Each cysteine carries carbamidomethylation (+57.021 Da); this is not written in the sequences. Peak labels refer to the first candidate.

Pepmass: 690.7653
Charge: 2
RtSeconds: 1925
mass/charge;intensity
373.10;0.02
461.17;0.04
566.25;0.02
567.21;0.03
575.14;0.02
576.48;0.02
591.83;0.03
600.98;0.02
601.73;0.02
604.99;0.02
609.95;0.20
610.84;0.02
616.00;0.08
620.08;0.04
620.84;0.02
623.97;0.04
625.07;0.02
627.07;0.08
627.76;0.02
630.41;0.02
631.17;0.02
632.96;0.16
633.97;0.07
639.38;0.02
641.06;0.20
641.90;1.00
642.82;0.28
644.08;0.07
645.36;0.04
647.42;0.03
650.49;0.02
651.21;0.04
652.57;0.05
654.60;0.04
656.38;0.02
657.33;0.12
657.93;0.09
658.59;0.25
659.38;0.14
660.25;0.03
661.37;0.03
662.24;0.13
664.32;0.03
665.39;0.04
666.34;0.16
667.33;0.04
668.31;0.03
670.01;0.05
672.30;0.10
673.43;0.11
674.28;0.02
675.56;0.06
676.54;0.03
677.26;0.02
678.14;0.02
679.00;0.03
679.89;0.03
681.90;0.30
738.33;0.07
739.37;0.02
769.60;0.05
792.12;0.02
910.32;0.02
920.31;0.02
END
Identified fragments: 461.17: y4, 738.33: y6 +YN, 910.32: y8 +GD, 920.31: b7, 373.10: b3-98, 641.90: p-98^2+, 681.90: p-18^2+, 739.37: y6 M+1
Candidate peptides:
* RM[Oxidation]S[Phospho]GDYNGEQK [0.90]
Mods: oxidation on M2 and phosphorylation on S3
Chemical formula: C51H82N17O24PS
Calculated monoisotopic mass: 1379.5177 Da
Precursor mass error: -1.2 ppm
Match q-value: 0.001
Protein's organism: Mus musculus
Order not shown by the fragments: R1-S3, G4-D5, Y6-N7, G8-K11

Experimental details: organism=Mus musculus. Hippocampus lysed in 2% SDS with protease/phosphatase inhibitors, FASP digestion with LysC/trypsin, C18 desalting, TiO2 phosphopeptide enrichment; 300 ng injected, randomized; NanoAcquity UPLC with Orbitrap Elite LC-MS/MS. Sample details: material: hippocampus; time: 9 months of age; extract: TiO2-enriched phosphopeptides. Peptides were produced with trypsin as the protease. Instrument used: LTQ Orbitrap Elite. Fragmentation used: CID. Fragments were measured at unit resolution, so match them within 0.5 m/z.